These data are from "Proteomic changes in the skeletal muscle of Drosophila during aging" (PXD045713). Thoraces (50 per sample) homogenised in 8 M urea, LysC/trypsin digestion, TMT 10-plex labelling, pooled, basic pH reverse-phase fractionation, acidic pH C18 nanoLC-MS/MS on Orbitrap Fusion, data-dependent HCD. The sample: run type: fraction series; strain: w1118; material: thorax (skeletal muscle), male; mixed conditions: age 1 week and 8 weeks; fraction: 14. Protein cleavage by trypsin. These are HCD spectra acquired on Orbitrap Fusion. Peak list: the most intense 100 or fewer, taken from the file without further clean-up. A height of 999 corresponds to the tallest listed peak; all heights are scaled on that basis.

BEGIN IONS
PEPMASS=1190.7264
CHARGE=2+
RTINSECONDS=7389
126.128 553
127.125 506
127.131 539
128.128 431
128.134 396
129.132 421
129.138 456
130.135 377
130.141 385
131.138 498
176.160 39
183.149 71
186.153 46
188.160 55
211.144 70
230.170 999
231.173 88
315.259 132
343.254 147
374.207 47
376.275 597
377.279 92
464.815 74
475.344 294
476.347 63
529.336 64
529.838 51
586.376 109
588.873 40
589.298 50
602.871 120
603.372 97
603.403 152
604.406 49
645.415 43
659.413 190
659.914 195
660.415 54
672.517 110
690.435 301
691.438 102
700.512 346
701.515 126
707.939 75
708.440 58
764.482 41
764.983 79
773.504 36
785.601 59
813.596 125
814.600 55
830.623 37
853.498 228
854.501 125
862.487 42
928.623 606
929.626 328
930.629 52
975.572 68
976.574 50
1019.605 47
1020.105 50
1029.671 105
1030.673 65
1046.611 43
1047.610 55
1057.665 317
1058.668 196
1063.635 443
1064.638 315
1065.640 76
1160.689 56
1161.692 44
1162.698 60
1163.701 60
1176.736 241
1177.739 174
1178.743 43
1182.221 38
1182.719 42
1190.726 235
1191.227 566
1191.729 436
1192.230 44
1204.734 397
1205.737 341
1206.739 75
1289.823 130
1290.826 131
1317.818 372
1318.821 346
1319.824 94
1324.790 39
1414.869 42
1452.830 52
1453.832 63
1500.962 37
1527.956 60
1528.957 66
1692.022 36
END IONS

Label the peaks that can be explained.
[(376.275, "y(1)"), (475.344, "y(2)"), (603.403, "y(3)"), (690.435, "y(4)"), (853.498, "y(5)"), (1063.635, "y(7)"), (1452.830, "y(10)"), (1019.605, "y(13)^2"), (343.254, "b(1)"), (700.512, "b(2)"), (813.596, "b(3)"), (928.623, "b(4)"), (1057.665, "b(5)"), (1204.734, "b(6)"), (1317.818, "b(7)"), (659.413, "b(7)^2"), (1414.869, "b(8)"), (707.939, "b(8)^2"), (1527.956, "b(9)"), (764.482, "b(9)^2"), (586.376, "y(3)-NH3"), (1046.611, "y(7)-NH3"), (315.259, "a(1)"), (672.517, "a(2)"), (785.601, "a(3)"), (1029.671, "a(5)"), (1176.736, "a(6)"), (1289.823, "a(7)"), (1182.221, "p-NH3^2"), (1190.726, "p^2"), (183.149, "int LP-CO"), (211.144, "int LP"), (374.207, "int PIY"), (589.298, "int PIYSQ"), (230.170, "whole tag"), (126.128, "tag reporter"), (127.125, "tag reporter"), (127.131, "tag reporter"), (128.128, "tag reporter"), (128.134, "tag reporter"), (129.132, "tag reporter"), (129.138, "tag reporter"), (130.135, "tag reporter"), (130.141, "tag reporter"), (131.138, "tag reporter"), (231.173, "whole tag iso1"), (377.279, "y(1) iso1"), (476.347, "y(2) iso1"), (604.406, "y(3) iso1"), (659.914, "b(7)^2 iso1"), (660.415, "b(7)^2 iso2"), (691.438, "y(4) iso1"), (701.515, "b(2) iso1"), (708.440, "b(8)^2 iso1"), (814.600, "b(3) iso1"), (854.501, "y(5) iso1"), (929.626, "b(4) iso1"), (930.629, "b(4) iso2"), (1020.105, "y(13)^2 iso1"), (1030.673, "a(5) iso1"), (1047.610, "y(7)-NH3 iso1"), (1058.668, "b(5) iso1"), (1064.638, "y(7) iso1"), (1065.640, "y(7) iso2"), (1177.739, "a(6) iso1"), (1178.743, "a(6) iso2"), (1182.719, "p-NH3^2 iso1"), (1191.227, "p^2 iso1"), (1191.729, "p^2 iso2"), (1192.230, "p^2 iso3"), (1205.737, "b(6) iso1"), (1206.739, "b(6) iso2"), (1290.826, "a(7) iso1"), (1318.821, "b(7) iso1"), (1319.824, "b(7) iso2"), (1453.832, "y(10) iso1"), (1528.957, "b(9) iso1")]

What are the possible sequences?
[+229.1629]-IK[+229.1629]LDEFLPIYSQVK[+229.1629]
Confidence: near certain
Close rivals: -